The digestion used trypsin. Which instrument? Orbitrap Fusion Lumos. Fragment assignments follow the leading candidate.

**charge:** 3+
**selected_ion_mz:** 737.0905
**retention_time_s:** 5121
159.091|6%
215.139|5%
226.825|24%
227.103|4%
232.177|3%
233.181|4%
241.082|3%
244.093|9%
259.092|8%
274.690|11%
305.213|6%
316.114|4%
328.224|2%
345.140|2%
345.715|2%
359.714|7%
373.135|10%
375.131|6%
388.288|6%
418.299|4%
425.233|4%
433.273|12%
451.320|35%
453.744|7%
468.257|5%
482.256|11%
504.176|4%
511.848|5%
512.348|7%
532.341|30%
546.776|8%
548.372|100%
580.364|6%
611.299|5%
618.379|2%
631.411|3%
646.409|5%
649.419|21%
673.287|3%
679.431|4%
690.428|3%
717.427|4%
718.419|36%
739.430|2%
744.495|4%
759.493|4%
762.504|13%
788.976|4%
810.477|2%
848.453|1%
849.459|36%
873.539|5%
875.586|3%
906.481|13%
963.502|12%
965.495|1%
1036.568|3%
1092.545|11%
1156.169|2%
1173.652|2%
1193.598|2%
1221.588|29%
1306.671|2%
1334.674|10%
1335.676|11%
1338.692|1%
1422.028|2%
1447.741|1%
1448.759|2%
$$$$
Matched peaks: y1 = 451.32, y2 = 548.37, y2²⁺ = 274.69, y3 = 649.42, y4 = 762.50, y5 = 875.59, b1 = 433.27, b2 = 532.34, b3 = 718.42, b4 = 849.46, b5 = 906.48, b6 = 963.50, b7 = 1092.55, b8 = 1221.59, b9 = 1334.67, y3-H2O = 631.41, y4-H2O = 744.50, a3 = 690.43, a8 = 1193.60, a9 = 1306.67, int(LT) = 215.14, int(EE-H2O) = 241.08, int(GGE) = 244.09, int(EE) = 259.09, int(GEE) = 316.11, int(ILT) = 328.22, int(GGEE) = 373.14, int(MGGE) = 375.13, imm(W) = 159.09, whole tag = 305.21, b9 iso1 = 1335.68
Best match: [+304.2071]-QVWMGGEELILTPK[+304.2071]
Probability correct: 99%
Chemical formula: C89[13C]14H167N19[15N]4O27S | Monoisotopic mass: 2208.2474 Da | Error: +1.0 ppm | Share of listed intensity explained: 73% | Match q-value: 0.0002 | Measured neutral mass: 2208.250 Da | Order not shown by the fragments: none
Another precursor seems to contribute: [+304.2071]-IVELNWNPEMVEK[+304.2071] (3+), giving y2 = 580.36, b3 = 646.41, y3 = 679.43, b4 = 759.49, b5 = 873.54, y6 = 1036.57, b7 = 1173.65